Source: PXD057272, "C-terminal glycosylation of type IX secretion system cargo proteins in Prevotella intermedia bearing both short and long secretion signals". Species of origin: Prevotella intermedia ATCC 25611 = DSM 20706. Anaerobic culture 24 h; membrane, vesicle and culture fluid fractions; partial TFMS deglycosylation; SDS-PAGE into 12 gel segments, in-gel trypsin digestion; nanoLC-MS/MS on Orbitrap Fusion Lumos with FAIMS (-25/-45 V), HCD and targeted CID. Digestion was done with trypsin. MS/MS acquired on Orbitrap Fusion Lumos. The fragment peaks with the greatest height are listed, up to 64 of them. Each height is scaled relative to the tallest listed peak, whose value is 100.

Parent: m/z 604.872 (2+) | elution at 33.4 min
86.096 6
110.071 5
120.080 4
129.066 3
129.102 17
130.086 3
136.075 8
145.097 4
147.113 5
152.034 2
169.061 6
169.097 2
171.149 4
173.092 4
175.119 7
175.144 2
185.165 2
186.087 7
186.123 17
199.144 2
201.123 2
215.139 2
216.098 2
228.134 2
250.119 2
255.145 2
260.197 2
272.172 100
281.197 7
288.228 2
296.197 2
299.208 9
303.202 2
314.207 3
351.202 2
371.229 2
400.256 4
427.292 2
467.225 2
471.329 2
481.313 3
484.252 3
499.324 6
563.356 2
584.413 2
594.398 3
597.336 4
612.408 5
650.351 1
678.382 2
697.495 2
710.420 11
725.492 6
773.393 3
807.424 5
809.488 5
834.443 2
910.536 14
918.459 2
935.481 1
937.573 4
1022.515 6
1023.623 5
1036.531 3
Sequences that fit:
* GKITVILPDPR, 99%
Formula: C55H97N15O15
Calculated mass: 1207.7289 Da
Intensity explained: 67%
Cleavages seen: 8 of 10
Precursor neutral mass: 1207.729 Da
Annotation:
86.096 6 L/I immonium
110.071 5 n/a
120.080 4 n/a
129.066 3 n/a
129.102 17 n/a
130.086 3 n/a
136.075 8 n/a
145.097 4 n/a
147.113 5 n/a
152.034 2 n/a
169.061 6 n/a
169.097 2 b2-NH3
171.149 4 n/a
173.092 4 n/a
175.119 7 y1
175.144 2 n/a
185.165 2 n/a
186.087 7 n/a
186.123 17 b2
199.144 2 n/a
201.123 2 int TV
215.139 2 int IT
216.098 2 n/a
228.134 2 n/a
250.119 2 n/a
255.145 2 y2-NH3
260.197 2 n/a
272.172 100 y2
281.197 7 b3-H2O
288.228 2 n/a
296.197 2 int ITV-H2O
299.208 9 b3
303.202 2 n/a
314.207 3 int ITV
351.202 2 n/a
371.229 2 n/a
400.256 4 b4
427.292 2 int ITVI
467.225 2 y4-NH3
471.329 2 a5
481.313 3 b5-H2O
484.252 3 y4
499.324 6 b5
563.356 2 n/a
584.413 2 a6
594.398 3 b6-H2O
597.336 4 y5
612.408 5 b6
650.351 1 n/a
678.382 2 n/a
697.495 2 a7
710.420 11 y6
725.492 6 b7
773.393 3 n/a
807.424 5 n/a
809.488 5 y7
834.443 2 n/a
910.536 14 y8
918.459 2 n/a
935.481 1 n/a
937.573 4 b9
1022.515 6 n/a
1023.623 5 y9
1036.531 3 n/a